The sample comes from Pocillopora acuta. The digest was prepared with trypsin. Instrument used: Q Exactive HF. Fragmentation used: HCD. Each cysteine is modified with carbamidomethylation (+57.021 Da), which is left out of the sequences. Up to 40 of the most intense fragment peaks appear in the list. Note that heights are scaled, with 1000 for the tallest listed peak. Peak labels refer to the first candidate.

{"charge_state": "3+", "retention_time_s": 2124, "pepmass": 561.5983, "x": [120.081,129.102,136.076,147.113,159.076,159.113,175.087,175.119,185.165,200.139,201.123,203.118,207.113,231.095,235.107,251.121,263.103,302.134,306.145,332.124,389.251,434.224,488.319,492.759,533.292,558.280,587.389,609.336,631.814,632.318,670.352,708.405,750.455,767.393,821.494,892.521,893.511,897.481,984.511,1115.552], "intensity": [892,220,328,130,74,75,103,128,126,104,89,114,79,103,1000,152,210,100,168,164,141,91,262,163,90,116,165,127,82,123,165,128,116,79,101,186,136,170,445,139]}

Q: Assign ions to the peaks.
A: y1 +K = 147.113; y4 +EGT = 434.224; y5 +V = 533.292; y6 +H = 670.352; y9 +GGI = 897.481; y11 +M[Oxidation]A = 1115.552; y11^2 = 558.280; y12^2 +F = 631.814; b2 +DF = 263.103; y1-18 = 129.102; b3-18 = 332.124; a2 = 235.107; internal SA = 159.076; internal FSA = 306.145; Imm-F = 120.081; y12^2 iso1 = 632.318

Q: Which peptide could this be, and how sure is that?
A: DFSAFM[Oxidation]AGGIHVEGTK
Certainty: 0.99
Alternatives: none found

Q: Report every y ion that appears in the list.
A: y1, y4, y5, y6, y9, y11 and y12.